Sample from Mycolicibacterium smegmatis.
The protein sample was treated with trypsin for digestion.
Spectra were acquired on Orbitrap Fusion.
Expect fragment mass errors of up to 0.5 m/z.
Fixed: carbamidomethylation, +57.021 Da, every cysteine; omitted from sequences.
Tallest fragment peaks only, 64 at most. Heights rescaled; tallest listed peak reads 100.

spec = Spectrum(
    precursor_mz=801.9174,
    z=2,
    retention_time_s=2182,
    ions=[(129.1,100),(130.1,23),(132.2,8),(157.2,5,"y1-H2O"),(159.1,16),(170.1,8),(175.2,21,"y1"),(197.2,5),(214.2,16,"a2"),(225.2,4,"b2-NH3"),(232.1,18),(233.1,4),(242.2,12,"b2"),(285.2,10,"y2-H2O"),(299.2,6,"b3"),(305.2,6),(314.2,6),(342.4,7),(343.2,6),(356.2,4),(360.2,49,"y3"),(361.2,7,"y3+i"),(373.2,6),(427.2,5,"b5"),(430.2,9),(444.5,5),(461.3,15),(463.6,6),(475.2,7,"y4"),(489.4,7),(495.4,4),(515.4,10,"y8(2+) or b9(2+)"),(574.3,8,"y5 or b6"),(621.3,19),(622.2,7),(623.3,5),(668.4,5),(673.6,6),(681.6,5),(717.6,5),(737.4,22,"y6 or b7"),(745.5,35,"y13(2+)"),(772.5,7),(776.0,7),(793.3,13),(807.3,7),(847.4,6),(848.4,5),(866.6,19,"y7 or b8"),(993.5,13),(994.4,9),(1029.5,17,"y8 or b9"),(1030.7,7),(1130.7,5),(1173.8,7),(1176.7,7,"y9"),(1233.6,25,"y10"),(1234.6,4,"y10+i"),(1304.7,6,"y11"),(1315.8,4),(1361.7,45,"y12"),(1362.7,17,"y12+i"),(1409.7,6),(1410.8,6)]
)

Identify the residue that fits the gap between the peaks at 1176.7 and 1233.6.
It works out to 56.9, which fits glycine (G) (residue mass 57.0).

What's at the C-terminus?
Arginine, symbol R.

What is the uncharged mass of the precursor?
1601.820 Da, from (m/z − 1.00728) × 2.

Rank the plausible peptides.
LKGAGFYEYVDGKR [very strong]

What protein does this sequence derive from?
3-hydroxyacyl-CoA dehydrogenase (MSMEG_5720, A0R465), residues 599 to 612.

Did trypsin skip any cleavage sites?
Cleavage did not occur after K2 and K13; the total is 2.

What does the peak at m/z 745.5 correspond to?
At m/z 745.5 the ion is y13(2+), which denotes the last 13 residues (KGAGFYEYVDGKR), charge 2+.

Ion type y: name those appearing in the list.
y1, y3, y4, y9, y10, y11, y12 and y13.